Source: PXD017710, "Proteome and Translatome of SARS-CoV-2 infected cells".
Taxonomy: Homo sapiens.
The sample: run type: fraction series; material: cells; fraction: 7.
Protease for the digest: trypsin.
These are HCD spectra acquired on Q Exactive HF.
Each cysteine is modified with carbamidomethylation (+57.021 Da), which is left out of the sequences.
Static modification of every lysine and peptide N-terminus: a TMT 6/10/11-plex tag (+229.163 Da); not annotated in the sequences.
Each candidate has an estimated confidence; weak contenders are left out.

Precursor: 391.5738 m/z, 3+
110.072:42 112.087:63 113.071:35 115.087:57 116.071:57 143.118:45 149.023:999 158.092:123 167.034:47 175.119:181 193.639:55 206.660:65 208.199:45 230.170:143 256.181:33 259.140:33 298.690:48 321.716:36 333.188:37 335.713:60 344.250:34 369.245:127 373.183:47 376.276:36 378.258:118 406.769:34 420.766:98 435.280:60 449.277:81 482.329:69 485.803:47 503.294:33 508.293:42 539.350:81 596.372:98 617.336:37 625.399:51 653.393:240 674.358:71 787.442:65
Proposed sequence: RLGGGLGGTR, firm, 99%
Theoretical neutral mass: 1171.6988 Da
Explained intensity: 45%
Backbone bonds with an ion: 7 of 9
From protein: U1 small nuclear ribonucleoprotein 70 kDa (SNRNP70, P08621)
Location: 191-200
Taxon: Homo sapiens
Measured neutral mass: 1171.700 Da
Residues the ladder does not order: L6-G7
Fragment ions: 175.119 is y1+, 333.188 is y3+, 503.294 is y5+, 617.336 is y7+, 674.358 is y8+, 787.442 is y9+, 193.639 is b1++, 335.713 is b5++, 420.766 is b7++, 449.277 is b8++, 158.092 is y1-NH3+, 259.140 is y2-NH3+, 373.183 is y4-NH3+, 482.329 is b2-NH3+, 539.350 is b3-NH3+, 596.372 is b4-NH3+, 298.690 is b4-NH3++, 653.393 is b5-NH3+, 112.087 is Imm-R-NH3, 230.170 is whole tag